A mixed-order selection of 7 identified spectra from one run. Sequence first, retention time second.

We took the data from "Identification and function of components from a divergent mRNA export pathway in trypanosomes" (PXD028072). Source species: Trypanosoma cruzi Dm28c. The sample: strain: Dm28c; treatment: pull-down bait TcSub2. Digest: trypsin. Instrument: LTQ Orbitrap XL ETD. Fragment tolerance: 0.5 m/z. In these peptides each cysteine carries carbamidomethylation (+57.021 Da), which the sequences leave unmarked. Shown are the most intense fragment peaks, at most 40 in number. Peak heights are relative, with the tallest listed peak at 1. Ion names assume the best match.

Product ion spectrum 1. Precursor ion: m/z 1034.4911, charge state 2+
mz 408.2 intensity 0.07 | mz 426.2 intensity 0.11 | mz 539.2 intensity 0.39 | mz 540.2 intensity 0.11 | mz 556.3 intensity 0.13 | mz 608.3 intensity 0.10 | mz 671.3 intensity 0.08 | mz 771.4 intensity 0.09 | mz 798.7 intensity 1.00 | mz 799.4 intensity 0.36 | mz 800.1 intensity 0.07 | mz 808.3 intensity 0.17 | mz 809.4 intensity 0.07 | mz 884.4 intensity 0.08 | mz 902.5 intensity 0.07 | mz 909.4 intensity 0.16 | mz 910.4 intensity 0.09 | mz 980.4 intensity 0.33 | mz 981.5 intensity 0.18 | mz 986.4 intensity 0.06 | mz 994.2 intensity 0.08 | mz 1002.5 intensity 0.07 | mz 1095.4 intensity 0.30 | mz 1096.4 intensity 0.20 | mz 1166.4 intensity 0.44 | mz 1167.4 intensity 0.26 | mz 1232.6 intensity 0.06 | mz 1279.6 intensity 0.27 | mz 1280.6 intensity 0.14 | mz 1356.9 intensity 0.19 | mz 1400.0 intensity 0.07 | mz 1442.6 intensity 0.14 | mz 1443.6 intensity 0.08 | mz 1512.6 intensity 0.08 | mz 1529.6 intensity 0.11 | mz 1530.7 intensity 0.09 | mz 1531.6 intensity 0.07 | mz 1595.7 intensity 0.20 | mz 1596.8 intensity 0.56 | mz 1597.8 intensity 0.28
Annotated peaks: 556.3 -> y4; 671.3 -> y5 +D; 808.3 -> y6 +H; 909.4 -> y7 +T; 980.4 -> y8 +A; 1095.4 -> y9 +D; 1166.4 -> y10 +A; 1279.6 -> y11 +L; 1442.6 -> y12 +Y; 1529.6 -> y13 +S; 426.2 -> b4; 539.2 -> b5 +L; 902.5 -> b8 +SYL; 408.2 -> b4-H2O; 608.3 -> b6-H2O; 771.4 -> b7-H2O; 884.4 -> b8-H2O; 1232.6 -> a12; 1512.6 -> b14 or y13-NH3; 540.2 -> b5 iso1; 809.4 -> y6 iso1; 910.4 -> y7 iso1; 981.5 -> y8 iso1; 1096.4 -> y9 iso1; 1167.4 -> y10 iso1; 1280.6 -> y11 iso1; 1443.6 -> y12 iso1; 1530.7 -> y13 iso1
Peptide call: [-17.0265]-QLSNLSYLADATHDYAFR (confidence 99%)
Elution time: 69.4 minutes

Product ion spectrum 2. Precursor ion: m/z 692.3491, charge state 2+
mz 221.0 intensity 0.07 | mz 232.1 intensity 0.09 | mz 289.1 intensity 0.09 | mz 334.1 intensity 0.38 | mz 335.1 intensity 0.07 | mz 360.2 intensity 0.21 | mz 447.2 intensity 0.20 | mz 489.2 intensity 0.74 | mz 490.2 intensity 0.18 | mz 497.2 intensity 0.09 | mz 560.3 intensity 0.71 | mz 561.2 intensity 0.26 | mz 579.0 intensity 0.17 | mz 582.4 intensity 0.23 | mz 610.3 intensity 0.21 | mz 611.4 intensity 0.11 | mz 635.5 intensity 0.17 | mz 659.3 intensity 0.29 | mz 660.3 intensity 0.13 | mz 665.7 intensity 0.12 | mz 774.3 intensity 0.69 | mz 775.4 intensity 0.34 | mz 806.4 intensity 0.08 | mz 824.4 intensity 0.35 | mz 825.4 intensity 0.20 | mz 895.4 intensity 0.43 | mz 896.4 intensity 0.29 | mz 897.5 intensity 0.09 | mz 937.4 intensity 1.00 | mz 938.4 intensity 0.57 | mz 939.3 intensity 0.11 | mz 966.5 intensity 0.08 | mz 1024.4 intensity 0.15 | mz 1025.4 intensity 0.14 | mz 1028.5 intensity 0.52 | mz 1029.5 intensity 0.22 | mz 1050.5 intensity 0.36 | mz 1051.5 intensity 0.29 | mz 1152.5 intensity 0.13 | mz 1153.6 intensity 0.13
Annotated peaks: 232.1 -> y2 +GR; 360.2 -> y3 +Q; 489.2 -> y4 +E; 560.3 -> y5 +A; 659.3 -> y6 +V; 774.3 -> y7 +D; 937.4 -> y8 +Y; 1050.5 -> y9 +I; 221.0 -> b2 +GY; 334.1 -> b3 +I; 447.2 -> b4 +I; 610.3 -> b5 +Y; 824.4 -> b7 +DV; 895.4 -> b8 +A; 1024.4 -> b9 +E; 1152.5 -> b10 +Q; 806.4 -> b7-H2O; 582.4 -> y10²⁺ or a5; 490.2 -> y4 iso1; 561.2 -> y5 iso1; 611.4 -> b5 iso1; 660.3 -> y6 iso1; 775.4 -> y7 iso1; 825.4 -> b7 iso1; 896.4 -> b8 iso1; 938.4 -> y8 iso1; 1051.5 -> y9 iso1
Peptide call: GYIIYDVAEQGR (confidence 99%)
Elution time: 51.1 minutes

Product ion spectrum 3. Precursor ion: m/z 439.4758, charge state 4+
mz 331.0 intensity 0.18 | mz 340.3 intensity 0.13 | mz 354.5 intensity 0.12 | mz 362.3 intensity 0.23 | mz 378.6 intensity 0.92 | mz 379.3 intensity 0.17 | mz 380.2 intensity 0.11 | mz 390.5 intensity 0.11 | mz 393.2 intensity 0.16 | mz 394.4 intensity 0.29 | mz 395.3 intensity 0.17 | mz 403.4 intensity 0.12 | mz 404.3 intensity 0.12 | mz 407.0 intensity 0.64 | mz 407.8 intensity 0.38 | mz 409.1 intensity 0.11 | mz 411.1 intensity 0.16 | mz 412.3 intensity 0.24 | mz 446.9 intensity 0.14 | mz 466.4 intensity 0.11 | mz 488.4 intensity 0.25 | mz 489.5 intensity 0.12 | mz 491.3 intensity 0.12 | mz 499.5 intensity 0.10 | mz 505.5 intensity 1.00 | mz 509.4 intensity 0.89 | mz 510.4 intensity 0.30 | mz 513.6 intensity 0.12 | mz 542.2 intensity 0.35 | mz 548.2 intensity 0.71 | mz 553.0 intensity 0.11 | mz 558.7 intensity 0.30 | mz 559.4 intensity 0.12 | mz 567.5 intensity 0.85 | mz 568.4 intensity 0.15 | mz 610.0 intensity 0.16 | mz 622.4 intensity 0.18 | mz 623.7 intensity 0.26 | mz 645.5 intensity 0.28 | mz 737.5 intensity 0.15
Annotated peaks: 362.3 -> y4; 509.4 -> y5 +F; 622.4 -> y6 +I; 737.5 -> y7 +D; 488.4 -> y9²⁺ +TH; 553.0 -> y10²⁺ +E; 610.0 -> y11²⁺ +N; 407.0 -> y11³⁺; 645.5 -> y12²⁺ +A; 505.5 -> y14³⁺ +SH; 548.2 -> y15³⁺ +K; 466.4 -> b4; 567.5 -> b10²⁺; 378.6 -> b10³⁺; 510.4 -> y5 iso1
Peptide call: LKSHANETHDIFGTGK (confidence 99%)
Elution time: 28.3 minutes

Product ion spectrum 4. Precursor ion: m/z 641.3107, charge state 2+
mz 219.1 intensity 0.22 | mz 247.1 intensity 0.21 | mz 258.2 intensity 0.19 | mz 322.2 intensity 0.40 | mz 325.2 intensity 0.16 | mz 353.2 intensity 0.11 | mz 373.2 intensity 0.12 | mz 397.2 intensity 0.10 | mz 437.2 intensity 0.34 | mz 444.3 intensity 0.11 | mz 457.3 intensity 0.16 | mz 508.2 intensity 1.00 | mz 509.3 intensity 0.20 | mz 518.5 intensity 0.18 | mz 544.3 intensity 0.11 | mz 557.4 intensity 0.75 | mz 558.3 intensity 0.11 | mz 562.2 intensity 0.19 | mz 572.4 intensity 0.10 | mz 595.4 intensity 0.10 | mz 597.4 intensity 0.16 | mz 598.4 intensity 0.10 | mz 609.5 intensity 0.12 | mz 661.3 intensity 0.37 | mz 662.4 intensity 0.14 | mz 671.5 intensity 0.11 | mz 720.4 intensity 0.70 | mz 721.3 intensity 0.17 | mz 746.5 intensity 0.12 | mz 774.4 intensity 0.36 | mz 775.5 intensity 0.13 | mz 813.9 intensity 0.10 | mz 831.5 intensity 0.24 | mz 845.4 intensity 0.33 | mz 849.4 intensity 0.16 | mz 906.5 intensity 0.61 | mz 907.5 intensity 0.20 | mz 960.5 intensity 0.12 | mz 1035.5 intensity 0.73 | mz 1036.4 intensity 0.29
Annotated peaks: 322.2 -> y2 +M[+15.9949]R; 437.2 -> y3 +D; 508.2 -> y4 +A; 720.4 -> y6 +VI; 849.4 -> y7 +E; 906.5 -> y8 +G; 1035.5 -> y9 +E; 518.5 -> y9²⁺; 247.1 -> b2 +FV; 562.2 -> b5 +EGE; 661.3 -> b6 +V; 774.4 -> b7 +I; 845.4 -> b8 +A; 960.5 -> b9 +D; 544.3 -> b5-H2O; 219.1 -> a2; 509.3 -> y4 iso1; 662.4 -> b6 iso1; 721.3 -> y6 iso1; 775.5 -> b7 iso1; 907.5 -> y8 iso1; 1036.4 -> y9 iso1
Peptide call: FVEGEVIADM[+15.9949]R (confidence 99%)
Elution time: 41.8 minutes

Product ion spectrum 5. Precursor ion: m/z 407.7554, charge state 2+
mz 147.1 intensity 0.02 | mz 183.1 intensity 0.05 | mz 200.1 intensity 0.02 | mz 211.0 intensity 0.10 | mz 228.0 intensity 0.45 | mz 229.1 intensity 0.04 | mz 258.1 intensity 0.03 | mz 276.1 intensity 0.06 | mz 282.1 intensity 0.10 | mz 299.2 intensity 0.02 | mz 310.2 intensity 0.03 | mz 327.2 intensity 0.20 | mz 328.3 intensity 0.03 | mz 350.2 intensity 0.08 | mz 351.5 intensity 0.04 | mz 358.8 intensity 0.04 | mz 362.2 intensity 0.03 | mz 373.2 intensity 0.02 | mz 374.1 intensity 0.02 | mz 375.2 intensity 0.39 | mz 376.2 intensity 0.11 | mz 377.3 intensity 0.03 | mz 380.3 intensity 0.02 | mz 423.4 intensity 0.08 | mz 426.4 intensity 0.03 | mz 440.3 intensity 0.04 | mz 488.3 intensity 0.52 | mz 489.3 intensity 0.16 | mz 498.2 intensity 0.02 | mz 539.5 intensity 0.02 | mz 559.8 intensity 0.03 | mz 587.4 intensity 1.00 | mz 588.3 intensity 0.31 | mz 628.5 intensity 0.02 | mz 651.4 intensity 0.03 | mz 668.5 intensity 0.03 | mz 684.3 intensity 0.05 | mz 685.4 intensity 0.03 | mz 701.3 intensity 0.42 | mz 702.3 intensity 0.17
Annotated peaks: 147.1 -> y1 +K; 276.1 -> y2 +E; 375.2 -> y3 +V; 488.3 -> y4 +I; 587.4 -> y5 +V; 701.3 -> y6 +N; 228.0 -> b2 +IN; 327.2 -> b3 +V; 440.3 -> b4 +I; 668.5 -> b6 +VE; 258.1 -> y2-H2O; 684.3 -> y6-NH3; 211.0 -> b2-NH3; 310.2 -> b3-NH3; 651.4 -> b6-NH3; 200.1 -> a2; 299.2 -> a3; 376.2 -> y3 iso1; 489.3 -> y4 iso1; 588.3 -> y5 iso1; 685.4 -> y6-NH3 iso1; 702.3 -> y6 iso1
Peptide call: INVIVEK (confidence 95%)
Elution time: 36.5 minutes

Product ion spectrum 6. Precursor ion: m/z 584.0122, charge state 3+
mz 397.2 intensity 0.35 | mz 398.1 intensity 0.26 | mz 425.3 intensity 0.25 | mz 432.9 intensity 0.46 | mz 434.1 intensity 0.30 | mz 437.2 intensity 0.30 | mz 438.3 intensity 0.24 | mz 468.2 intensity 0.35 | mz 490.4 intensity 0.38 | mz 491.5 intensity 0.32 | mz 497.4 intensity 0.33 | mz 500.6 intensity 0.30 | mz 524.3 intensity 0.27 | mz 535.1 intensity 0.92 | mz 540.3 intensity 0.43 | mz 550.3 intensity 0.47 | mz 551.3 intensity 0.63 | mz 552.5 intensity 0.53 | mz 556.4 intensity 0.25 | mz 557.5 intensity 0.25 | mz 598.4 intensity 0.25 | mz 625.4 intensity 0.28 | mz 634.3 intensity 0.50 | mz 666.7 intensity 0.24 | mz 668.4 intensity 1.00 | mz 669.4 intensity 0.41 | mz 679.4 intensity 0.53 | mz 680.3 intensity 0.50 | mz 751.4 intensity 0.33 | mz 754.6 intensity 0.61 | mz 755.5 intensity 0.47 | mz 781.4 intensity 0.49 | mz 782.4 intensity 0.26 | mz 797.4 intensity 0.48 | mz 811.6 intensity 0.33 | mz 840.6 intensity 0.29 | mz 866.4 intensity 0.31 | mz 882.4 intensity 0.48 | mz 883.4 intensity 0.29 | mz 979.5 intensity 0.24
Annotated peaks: 425.3 -> y3 +IHR; 540.3 -> y4 +D; 668.4 -> y6 +GA; 797.4 -> y7 +E; 598.4 -> y11²⁺; 437.2 -> y12³⁺ +L; 811.6 -> y15²⁺ +LTV; 840.6 -> b8; 669.4 -> y6 iso1
Peptide call: KLTVLLTALEGADIHR (confidence 99%)
Elution time: 55.5 minutes

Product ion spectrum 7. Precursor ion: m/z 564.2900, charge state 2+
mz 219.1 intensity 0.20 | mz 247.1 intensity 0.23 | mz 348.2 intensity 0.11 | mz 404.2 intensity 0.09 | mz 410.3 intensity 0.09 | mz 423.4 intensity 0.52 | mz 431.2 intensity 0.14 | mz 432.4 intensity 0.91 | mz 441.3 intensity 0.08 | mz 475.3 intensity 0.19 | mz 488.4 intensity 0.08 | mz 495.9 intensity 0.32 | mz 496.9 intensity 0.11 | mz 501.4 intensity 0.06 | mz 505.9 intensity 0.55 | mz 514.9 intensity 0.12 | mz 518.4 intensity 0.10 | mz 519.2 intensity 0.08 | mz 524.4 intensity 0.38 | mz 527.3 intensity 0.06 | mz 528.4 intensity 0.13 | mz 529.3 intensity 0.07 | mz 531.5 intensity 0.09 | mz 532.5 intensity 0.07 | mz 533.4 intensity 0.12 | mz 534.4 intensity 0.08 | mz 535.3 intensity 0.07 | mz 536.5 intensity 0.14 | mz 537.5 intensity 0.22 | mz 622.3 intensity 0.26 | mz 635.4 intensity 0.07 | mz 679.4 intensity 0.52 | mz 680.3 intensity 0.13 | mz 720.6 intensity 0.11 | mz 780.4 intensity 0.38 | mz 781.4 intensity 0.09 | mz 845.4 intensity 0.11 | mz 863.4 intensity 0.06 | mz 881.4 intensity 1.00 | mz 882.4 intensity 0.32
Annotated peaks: 404.2 -> y3 +QEK; 475.3 -> y4 +A; 622.3 -> y5 +F; 679.4 -> y6 +G; 780.4 -> y7 +T; 881.4 -> y8 +T; 441.3 -> y8²⁺; 514.9 -> y9²⁺ +F; 247.1 -> b2 +VF; 348.2 -> b3 +T; 863.4 -> y8-H2O; 431.2 -> b4-H2O; 635.4 -> b6-H2O; 219.1 -> a2; 680.3 -> y6 iso1; 781.4 -> y7 iso1; 882.4 -> y8 iso1
Peptide call: VFTTGFAQEK (confidence 99%)
Elution time: 40.4 minutes